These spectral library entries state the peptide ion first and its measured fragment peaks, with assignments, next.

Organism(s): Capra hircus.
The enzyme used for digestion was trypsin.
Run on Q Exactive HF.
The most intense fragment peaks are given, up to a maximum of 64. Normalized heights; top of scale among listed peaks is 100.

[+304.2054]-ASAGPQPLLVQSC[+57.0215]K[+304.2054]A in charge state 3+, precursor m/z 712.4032
110.071	22	?
141.094	19	?
143.108	15	?
147.110	26	?
164.080	12	?
171.329	15	?
171.442	13	?
181.584	15	?
183.148	57	?
201.184	41	?
203.185	29	?
205.192	14	?
211.145	34	?
226.119	31	internal AGP
227.433	28	?
324.229	22	internal PLL
376.245	22	b1
408.730	24	?
409.226	13	?
451.314	19	?
457.253	18	?
462.330	27	?
508.336	36	?
563.330	13	?
591.342	67	b4
682.388	37	y3
688.353	13	?
769.413	50	y4
816.449	100	b6
880.437	15	y5-NH3
897.473	38	y5
996.546	21	y6
1026.597	18	b8
1110.647	19	?
1125.317	14	?
P(correct): 0.99